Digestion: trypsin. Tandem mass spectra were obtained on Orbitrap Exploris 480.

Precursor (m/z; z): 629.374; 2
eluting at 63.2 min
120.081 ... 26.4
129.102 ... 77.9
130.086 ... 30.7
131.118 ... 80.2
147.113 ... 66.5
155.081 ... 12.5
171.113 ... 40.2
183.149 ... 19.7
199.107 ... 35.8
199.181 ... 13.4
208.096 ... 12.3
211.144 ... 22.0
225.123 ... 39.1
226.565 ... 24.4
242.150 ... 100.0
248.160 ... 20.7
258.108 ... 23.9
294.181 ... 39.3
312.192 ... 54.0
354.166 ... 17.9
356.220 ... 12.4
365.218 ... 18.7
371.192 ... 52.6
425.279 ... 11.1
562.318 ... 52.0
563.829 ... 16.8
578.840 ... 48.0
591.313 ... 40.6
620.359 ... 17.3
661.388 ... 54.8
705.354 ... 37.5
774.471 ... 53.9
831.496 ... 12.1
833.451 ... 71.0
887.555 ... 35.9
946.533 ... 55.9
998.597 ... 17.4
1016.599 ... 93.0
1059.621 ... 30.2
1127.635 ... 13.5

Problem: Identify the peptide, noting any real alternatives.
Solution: {"LQELLVSNITK": 0.99}

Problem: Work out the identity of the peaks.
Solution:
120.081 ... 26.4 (?)
129.102 ... 77.9 (y1-H2O)
130.086 ... 30.7 (y1-NH3)
131.118 ... 80.2 (?)
147.113 ... 66.5 (y1)
155.081 ... 12.5 (?)
171.113 ... 40.2 (?)
183.149 ... 19.7 (?)
199.107 ... 35.8 (?)
199.181 ... 13.4 (?)
208.096 ... 12.3 (?)
211.144 ... 22.0 (?)
225.123 ... 39.1 (b2-NH3)
226.565 ... 24.4 (?)
242.150 ... 100.0 (b2)
248.160 ... 20.7 (y2)
258.108 ... 23.9 (internal QE)
294.181 ... 39.3 (?)
312.192 ... 54.0 (?)
354.166 ... 17.9 (b3-NH3)
356.220 ... 12.4 (internal ELL)
365.218 ... 18.7 (?)
371.192 ... 52.6 (b3)
425.279 ... 11.1 (?)
562.318 ... 52.0 (y5)
563.829 ... 16.8 (y10-H2O++)
578.840 ... 48.0 (?)
591.313 ... 40.6 (?)
620.359 ... 17.3 (?)
661.388 ... 54.8 (y6)
705.354 ... 37.5 (?)
774.471 ... 53.9 (y7)
831.496 ... 12.1 (?)
833.451 ... 71.0 (?)
887.555 ... 35.9 (y8)
946.533 ... 55.9 (?)
998.597 ... 17.4 (?)
1016.599 ... 93.0 (y9)
1059.621 ... 30.2 (?)
1127.635 ... 13.5 (y10-NH3)

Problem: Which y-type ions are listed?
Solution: y1, y2, y5, y6, y7, y8 and y9.

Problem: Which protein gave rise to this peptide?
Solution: Membrane carboxypeptidase (Penicillin-binding protein) (Ferpe_1140, H9UCJ8), residues 286 to 296.